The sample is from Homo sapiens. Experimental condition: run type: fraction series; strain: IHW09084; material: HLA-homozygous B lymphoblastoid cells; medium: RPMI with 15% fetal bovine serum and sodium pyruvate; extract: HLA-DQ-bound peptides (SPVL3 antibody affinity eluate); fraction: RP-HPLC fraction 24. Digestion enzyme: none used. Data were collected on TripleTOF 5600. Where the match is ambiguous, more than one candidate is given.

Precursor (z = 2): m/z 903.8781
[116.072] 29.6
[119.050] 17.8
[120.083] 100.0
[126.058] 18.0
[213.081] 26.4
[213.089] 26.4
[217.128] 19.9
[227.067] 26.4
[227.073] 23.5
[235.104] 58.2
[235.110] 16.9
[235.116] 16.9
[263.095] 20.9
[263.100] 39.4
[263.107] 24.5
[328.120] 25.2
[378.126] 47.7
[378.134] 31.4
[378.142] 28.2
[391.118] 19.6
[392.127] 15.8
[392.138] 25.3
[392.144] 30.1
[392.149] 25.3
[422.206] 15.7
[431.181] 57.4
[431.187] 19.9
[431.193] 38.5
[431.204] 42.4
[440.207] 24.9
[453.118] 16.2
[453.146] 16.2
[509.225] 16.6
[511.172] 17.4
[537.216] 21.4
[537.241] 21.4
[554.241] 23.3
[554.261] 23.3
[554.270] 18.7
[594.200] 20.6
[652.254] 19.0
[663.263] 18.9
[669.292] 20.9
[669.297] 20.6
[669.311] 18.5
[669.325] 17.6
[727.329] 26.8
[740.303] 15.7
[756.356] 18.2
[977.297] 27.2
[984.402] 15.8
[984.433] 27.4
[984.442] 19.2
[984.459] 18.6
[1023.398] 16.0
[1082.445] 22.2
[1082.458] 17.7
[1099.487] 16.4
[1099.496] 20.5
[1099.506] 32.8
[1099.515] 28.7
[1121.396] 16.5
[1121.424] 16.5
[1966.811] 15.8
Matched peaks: 116.072 y1, 120.083 F immonium, 213.089 y2-NH3, 227.067 b2-H2O, 378.126 DFD internal, 392.144 b3, 431.193 PFAD internal, 440.207 y4-NH3, 554.261 y5-H2O, 594.200 b5, 669.325 y6, 984.442 y9-H2O, 1023.398 b9, 1082.458 y10-NH3, 1099.506 y10, 1121.396 b10-NH3
Call: (ac)-SDFDSNPFADPDLNNP (prob. 0.90)
Modified residues: acetylation on the N-terminus | Chemical formula: C78H107N19O31 | Calculated monoisotopic mass: 1805.7380 Da | Precursor mass error: +2.0 ppm | Intensity explained: 31% | Bonds covered: 6 of 15 | Protein match: Secretory carrier-associated membrane protein 1 (SCAMP1, O15126) | Residues: 2-17 | Residues whose order the peaks leave open: S1-F3, D4-S5, P7-A9, P11-N15